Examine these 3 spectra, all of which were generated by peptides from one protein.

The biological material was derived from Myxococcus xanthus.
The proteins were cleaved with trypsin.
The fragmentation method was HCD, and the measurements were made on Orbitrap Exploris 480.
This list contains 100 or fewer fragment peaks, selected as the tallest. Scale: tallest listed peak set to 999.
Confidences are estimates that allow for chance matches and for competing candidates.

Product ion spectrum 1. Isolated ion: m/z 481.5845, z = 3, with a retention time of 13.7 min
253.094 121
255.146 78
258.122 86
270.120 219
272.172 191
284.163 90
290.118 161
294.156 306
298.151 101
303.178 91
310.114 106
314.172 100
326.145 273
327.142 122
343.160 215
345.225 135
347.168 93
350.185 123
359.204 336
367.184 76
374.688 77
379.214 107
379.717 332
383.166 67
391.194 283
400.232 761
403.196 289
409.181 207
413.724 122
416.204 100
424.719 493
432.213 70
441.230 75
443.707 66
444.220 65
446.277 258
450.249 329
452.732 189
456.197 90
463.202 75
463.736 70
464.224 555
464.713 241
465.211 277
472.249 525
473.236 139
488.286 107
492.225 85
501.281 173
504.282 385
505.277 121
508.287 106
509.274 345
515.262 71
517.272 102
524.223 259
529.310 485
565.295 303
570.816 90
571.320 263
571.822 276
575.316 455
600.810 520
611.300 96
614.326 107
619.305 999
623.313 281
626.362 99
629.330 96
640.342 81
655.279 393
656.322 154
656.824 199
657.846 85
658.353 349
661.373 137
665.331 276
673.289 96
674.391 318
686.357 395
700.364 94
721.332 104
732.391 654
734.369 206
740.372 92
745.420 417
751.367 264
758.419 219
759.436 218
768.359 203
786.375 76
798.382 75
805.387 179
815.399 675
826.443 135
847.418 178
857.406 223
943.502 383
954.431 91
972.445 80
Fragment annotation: 303.178 (y3) | 400.232 (y4) | 501.281 (y5) | 629.330 (y6) | 686.357 (y7) | 815.399 (y8) | 943.502 (y9) | 472.249 (y9++) | 565.295 (y10++) | 600.810 (y11++) | 665.331 (y12++) | 314.172 (b3) | 798.382 (y8-NH3) | 463.736 (y9-NH3++) | 656.322 (y12-H2O++) | 656.824 (y12-NH3++) | 740.372 (b6-NH3) | 515.262 (int EAWK)
Peptide call: LEAWKEGQTPGAR
Reliability: confident, 99%
Probably mixed in: M(ox)AAVSVVDR, 2+, precursor 482.25. Ions: 290.118 (b3) | 488.286 (y4) | 575.316 (y5) | 745.420 (y7)

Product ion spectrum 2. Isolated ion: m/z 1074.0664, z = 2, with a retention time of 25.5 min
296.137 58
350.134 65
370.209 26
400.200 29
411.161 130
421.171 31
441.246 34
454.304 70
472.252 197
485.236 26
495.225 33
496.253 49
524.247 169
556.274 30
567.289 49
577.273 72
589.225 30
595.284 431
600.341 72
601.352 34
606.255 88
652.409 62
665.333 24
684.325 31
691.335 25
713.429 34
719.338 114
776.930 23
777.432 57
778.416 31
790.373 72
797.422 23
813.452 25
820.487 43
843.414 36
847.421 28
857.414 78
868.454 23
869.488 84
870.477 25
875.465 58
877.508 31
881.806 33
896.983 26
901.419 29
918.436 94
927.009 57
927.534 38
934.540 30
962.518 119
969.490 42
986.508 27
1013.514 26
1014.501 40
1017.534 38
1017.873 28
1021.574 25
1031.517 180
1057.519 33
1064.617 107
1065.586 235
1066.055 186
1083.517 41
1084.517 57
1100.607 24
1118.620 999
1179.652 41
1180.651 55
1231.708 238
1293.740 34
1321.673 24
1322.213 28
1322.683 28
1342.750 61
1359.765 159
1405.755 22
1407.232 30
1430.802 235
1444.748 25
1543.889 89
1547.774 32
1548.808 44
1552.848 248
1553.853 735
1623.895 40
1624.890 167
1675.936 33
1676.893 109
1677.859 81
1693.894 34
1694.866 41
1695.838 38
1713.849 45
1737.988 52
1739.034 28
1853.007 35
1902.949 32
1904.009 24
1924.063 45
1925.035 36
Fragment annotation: 472.252 (y4) | 600.341 (y5) | 713.429 (y6) | 1064.617 (y9) | 1179.652 (y10) | 1552.848 (y13) | 776.930 (y13++) | 1623.895 (y14) | 296.137 (b3) | 411.161 (b4) | 524.247 (b5) | 595.284 (b6) | 1083.517 (b10) | 1547.774 (b14) | 577.273 (b6-H2O) | 496.253 (a5) | 567.289 (a6) | 1180.651 (y10 isotope)
Peptide call: SHADLAPYIDHTLLKPEAR
Reliability: confident, 99%

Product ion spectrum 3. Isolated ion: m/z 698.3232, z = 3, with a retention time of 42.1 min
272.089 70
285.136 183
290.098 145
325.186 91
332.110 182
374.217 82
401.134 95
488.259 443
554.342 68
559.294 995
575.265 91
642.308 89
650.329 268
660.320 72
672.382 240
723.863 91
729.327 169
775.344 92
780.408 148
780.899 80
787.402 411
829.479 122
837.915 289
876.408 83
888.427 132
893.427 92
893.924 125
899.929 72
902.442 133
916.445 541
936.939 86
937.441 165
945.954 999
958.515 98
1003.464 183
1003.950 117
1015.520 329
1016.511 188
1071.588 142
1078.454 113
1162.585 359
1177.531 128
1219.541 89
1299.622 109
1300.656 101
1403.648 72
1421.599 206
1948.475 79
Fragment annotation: 374.217 (y3) | 488.259 (y4) | 559.294 (y5) | 672.382 (y6) | 787.402 (y7) | 916.445 (y8) | 1015.520 (y9) | 1162.585 (y10) | 1299.622 (y11) | 650.329 (y11++) | 723.863 (y12++) | 780.408 (y13++) | 837.915 (y14++) | 902.442 (y15++) | 945.954 (y16++) | 1003.464 (y17++) | 290.098 (b3) | 1078.454 (b9) | 1177.531 (b10) | 1421.599 (b12) | 893.427 (y15-H2O++) | 893.924 (y15-NH3++) | 936.939 (y16-H2O++) | 937.441 (y16-NH3++) | 272.089 (b3-H2O) | 401.134 (b4-H2O) | 285.136 (int FH) | 332.110 (int DSE)
Peptide call: SDSEDLFHFVEDIANQAR
Reliability: confident, 99%

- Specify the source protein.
  Deoxyribose-phosphate aldolase (deoC, A0A7Y4IIG1).

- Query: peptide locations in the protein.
  SDSEDLFHFVEDIANQAR (2-19), LEAWKEGQTPGAR (22-34), SHADLAPYIDHTLLKPEAR (52-70).

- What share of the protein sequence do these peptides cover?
  Coverage by residue: 50 of 273 (18%).